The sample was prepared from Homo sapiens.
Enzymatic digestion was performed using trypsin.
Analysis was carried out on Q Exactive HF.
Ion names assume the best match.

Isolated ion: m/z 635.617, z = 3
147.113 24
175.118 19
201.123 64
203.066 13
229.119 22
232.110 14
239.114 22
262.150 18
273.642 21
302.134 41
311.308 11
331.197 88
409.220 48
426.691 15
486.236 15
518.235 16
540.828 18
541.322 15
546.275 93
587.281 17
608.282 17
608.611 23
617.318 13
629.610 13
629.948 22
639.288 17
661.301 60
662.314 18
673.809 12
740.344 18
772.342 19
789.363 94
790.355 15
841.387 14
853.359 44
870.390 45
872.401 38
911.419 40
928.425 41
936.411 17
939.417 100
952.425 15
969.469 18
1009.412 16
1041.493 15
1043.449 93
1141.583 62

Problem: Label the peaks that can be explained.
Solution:
175.118,y1
262.150,y2
409.220,y3
546.275,y4
273.642,y4^2+
661.301,y5
789.363,y6
936.411,y7
518.235,y8^2+
870.390,b7
772.342,y6-NH3
872.401,y7-CH4SO
486.236,y8-CH4SO^2+
239.114,b2-H2O
853.359,b7-NH3
426.691,b7-H2O^2+
952.425,b8-NH3
629.610,parent-H2O^3+
629.948,parent-NH3^3+

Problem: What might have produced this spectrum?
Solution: QQTHM(ox)LDVM(ox)QDHFSR
How sure: 99%